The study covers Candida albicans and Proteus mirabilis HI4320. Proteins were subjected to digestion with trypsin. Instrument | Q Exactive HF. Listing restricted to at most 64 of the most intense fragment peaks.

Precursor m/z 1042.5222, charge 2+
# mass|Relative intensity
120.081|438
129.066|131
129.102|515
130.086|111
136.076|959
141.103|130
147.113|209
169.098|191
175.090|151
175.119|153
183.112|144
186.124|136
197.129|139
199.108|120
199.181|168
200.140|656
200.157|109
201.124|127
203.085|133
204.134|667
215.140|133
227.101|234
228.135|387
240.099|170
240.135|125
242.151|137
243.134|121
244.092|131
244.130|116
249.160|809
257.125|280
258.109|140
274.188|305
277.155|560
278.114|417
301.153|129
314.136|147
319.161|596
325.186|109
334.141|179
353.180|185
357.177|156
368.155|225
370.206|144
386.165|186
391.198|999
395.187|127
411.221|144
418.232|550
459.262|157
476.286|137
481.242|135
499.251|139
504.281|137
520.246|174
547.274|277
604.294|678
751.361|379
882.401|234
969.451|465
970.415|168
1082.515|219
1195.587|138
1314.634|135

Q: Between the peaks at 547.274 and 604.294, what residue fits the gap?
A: Here the gap is 57.020, a match for glycine (G) with its residue mass of 57.021.

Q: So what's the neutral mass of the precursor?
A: Neutral mass = 2 × (m/z − 1.00728) = 2083.030 Da.

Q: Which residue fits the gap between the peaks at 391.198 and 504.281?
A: Here the gap is 113.083, a match for leucine or isoleucine (L/I) with its residue mass of 113.084.

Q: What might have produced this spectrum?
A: LYNIEQQLLSMFGEVDGK
Estimated confidence: confident
Next best: none in contention

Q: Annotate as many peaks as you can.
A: immonium F 120.081; y1-H2O 129.102; y1-NH3 130.086; immonium Y 136.076; y1 147.113; internal-LS-H2O 183.112; y2-H2O 186.124; internal-NI-CO 200.140; internal-LS 201.124; y2 204.134; internal-IE-CO 215.140; internal-NI 228.135; internal-EQ-H2O 240.099; internal-QL 242.151; internal-IE 243.134; a2 249.160; internal-QQ 257.125; internal-EQ 258.109; b2 277.155; internal-YN 278.114; y3-H2O 301.153; y3 319.161; internal-FGE 334.141; internal-NIE 357.177; internal-EQQ-H2O 368.155; internal-QQL 370.206; internal-EQQ 386.165; b3 391.198; y4 418.232; a4 476.286; internal-IEQQ 499.251; b4 504.281; y5 547.274; y6 604.294; y7 751.361; y8 882.401; y9 969.451; y10 1082.515; y11 1195.587

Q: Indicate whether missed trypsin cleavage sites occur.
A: Missed cleavages: none.

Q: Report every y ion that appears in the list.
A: y1, y2, y3, y4, y5, y6, y7, y8, y9, y10 and y11.